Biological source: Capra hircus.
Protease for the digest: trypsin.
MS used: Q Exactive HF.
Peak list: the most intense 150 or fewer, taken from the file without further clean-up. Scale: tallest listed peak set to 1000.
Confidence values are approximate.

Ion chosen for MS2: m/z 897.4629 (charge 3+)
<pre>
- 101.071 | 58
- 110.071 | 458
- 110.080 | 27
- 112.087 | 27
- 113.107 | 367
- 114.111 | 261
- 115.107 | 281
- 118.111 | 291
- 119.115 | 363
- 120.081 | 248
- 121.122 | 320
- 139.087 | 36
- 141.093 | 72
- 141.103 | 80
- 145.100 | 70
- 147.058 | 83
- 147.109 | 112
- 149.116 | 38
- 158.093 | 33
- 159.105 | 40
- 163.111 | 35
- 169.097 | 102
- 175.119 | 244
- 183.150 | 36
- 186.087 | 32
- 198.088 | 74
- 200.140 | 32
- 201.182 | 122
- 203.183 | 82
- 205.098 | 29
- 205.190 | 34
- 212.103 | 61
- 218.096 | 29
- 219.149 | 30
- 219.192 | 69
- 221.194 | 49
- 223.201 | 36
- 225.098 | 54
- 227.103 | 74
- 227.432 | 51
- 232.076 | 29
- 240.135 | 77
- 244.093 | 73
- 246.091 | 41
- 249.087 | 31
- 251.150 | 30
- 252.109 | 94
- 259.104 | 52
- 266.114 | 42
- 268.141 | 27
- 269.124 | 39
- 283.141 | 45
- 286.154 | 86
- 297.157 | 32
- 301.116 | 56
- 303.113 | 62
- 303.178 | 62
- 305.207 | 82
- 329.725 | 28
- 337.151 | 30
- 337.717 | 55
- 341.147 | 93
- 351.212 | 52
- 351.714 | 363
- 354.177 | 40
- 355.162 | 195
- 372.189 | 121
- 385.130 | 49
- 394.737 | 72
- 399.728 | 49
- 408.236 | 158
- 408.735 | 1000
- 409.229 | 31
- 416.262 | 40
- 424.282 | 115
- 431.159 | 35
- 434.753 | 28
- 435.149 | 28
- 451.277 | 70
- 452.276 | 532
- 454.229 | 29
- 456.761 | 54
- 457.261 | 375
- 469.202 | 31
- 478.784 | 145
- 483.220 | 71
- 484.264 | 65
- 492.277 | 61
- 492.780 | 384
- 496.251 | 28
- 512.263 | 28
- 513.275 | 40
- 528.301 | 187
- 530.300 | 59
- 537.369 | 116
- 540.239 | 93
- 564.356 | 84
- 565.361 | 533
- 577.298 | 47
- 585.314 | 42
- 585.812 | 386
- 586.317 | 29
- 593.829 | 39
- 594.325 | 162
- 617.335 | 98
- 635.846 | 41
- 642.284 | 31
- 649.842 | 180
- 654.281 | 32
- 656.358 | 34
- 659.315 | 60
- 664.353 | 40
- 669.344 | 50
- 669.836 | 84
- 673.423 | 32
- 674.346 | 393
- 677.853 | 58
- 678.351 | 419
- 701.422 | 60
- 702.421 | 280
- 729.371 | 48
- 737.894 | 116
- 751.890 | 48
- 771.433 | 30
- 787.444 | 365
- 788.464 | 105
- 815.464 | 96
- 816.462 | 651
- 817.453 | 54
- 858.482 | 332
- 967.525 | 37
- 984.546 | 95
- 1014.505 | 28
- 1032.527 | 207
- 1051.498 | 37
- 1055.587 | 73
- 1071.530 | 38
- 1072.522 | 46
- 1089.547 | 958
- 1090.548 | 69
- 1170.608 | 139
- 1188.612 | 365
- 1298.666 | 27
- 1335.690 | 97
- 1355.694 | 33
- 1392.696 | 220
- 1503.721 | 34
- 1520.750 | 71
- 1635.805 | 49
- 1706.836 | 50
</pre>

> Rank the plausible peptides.
(itraq8)-FLHNPAADQGFVGC(pam)ALGSNIQR
ID confidence: 90%
Close rivals: none in contention

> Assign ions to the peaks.
| m/z | ion |
|---|---|
| 101.071 | immonium Q |
| 110.071 | immonium H |
| 112.087 | immonium R-NH3 |
| 113.107 | reporter ion |
| 114.111 | reporter ion |
| 115.107 | reporter ion |
| 118.111 | reporter ion |
| 119.115 | reporter ion |
| 121.122 | reporter ion |
| 141.103 | int. PA-CO |
| 158.093 | y1-NH3 |
| 169.097 | int. PA |
| 175.119 | y1 |
| 186.087 | int. QG |
| 205.098 | int. GF |
| 212.103 | int. NP |
| 218.096 | int. C(pam)A-CO |
| 232.076 | int. GC(pam) |
| 240.135 | int. PAA |
| 244.093 | int. DQ |
| 246.091 | int. C(pam)A |
| 251.150 | int. LH |
| 252.109 | int. HN |
| 259.104 | int. GSN |
| 283.141 | int. NPA |
| 286.154 | y2-NH3 |
| 303.113 | int. GC(pam)A |
| 303.178 | y2 |
| 351.714 | b3^2 |
| 354.177 | int. NPAA |
| 355.162 | int. PAAD |
| 372.189 | int. LGSN |
| 399.728 | b4-H2O^2 |
| 408.735 | b4^2 |
| 416.262 | y3 |
| 424.282 | a1 |
| 452.276 | b1 |
| 457.261 | b5^2 |
| 483.220 | int. PAADQ |
| 484.264 | b6-NH3^2 |
| 492.780 | b6^2 |
| 513.275 | y4-NH3 |
| 528.301 | b7^2 |
| 530.300 | y4 |
| 537.369 | a2 |
| 540.239 | int. PAADQG |
| 565.361 | b2 |
| 577.298 | b8-NH3^2 |
| 585.812 | b8^2 |
| 586.317 | b8^2 M+1 |
| 617.335 | y5 |
| 649.842 | b9^2 |
| 669.344 | b10-H2O^2 |
| 669.836 | b10-NH3^2 |
| 674.346 | y6 |
| 678.351 | b10^2 |
| 702.421 | b3 |
| 751.890 | b11^2 |
| 787.444 | y7 |
| 788.464 | a4 |
| 816.462 | b4 |
| 858.482 | y8 |
| 967.525 | b6-NH3 |
| 984.546 | b6 |
| 1014.505 | y9-H2O |
| 1032.527 | y9 |
| 1055.587 | b7 |
| 1071.530 | y10-H2O |
| 1072.522 | y10-NH3 |
| 1089.547 | y10 |
| 1090.548 | y10 M+1 |
| 1170.608 | b8 |
| 1188.612 | y11 |
| 1298.666 | b9 |
| 1335.690 | y12 |
| 1355.694 | b10 |
| 1392.696 | y13 |
| 1503.721 | y14-NH3 |
| 1520.750 | y14 |
| 1635.805 | y15 |
| 1706.836 | y16 |

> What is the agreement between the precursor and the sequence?
The calculated m/z comes out at 897.4640, for an error of -1.2 ppm.